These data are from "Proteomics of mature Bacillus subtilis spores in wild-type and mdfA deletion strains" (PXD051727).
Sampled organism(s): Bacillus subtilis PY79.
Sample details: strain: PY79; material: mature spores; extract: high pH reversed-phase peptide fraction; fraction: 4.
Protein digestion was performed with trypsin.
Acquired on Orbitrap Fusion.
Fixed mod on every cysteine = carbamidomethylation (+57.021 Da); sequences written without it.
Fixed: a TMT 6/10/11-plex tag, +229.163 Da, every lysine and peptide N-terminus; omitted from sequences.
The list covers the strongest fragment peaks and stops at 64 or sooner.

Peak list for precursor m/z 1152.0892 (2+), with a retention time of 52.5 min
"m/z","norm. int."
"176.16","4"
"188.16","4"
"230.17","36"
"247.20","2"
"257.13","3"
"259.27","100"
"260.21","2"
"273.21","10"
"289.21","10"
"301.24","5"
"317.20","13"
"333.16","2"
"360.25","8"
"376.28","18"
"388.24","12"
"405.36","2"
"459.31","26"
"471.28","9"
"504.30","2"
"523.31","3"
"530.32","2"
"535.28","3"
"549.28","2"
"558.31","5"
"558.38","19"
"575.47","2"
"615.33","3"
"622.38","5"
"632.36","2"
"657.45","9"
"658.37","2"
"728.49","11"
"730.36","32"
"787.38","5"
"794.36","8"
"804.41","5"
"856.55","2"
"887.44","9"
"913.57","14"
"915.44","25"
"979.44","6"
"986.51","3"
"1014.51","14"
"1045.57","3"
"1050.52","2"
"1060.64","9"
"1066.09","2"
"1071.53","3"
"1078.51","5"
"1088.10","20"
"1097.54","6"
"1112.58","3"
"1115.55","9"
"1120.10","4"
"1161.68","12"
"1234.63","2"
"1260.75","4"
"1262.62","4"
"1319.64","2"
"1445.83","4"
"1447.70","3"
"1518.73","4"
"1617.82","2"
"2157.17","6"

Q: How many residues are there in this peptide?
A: The peptide has 18 residues.

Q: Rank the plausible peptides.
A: SAM(+15.99)SGDGQVTFGQAVVM(+15.99)K (prob. 99%)

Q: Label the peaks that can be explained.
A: tag ion = 230.17, a1 = 289.21, b1 = 317.20, a2 = 360.25, y1 = 376.28, b2 = 388.24, y2-CH4SO = 459.31, b3-CH4SO = 471.28, y2 = 523.31, b3 = 535.28, b4-CH4SO = 558.31, y3-CH4SO = 558.38, b5-CH4SO = 615.33, y3 = 622.38, y4-CH4SO = 657.45, y5-CH4SO = 728.49, b6-CH4SO = 730.36, b7-CH4SO = 787.38, b6 = 794.36, y6-CH4SO = 856.55, y7-CH4SO = 913.57, b8-CH4SO = 915.44, b8 = 979.44, b9-CH4SO = 1014.51, a9 = 1050.52, y8-CH4SO = 1060.64, b9 = 1078.51, b10-CH4SO = 1115.55, prec-CH4SO++ = 1120.10, y9-CH4SO = 1161.68, y10-CH4SO = 1260.75, b11-CH4SO = 1262.62, b12-CH4SO = 1319.64, y12-CH4SO = 1445.83, b13-CH4SO = 1447.70, b14-CH4SO = 1518.73, b15-CH4SO = 1617.82

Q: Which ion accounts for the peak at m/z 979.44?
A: The ion b8 gives the peak at m/z 979.44; it corresponds to the first 8 residues (SAMSGDGQ), charge 1+.

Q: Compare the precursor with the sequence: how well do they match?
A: m/z (calc) = 1152.0924; error = -2.8 ppm.

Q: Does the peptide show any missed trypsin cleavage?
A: There are none.

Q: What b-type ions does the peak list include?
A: b1, b2, b3, b6, b8 and b9.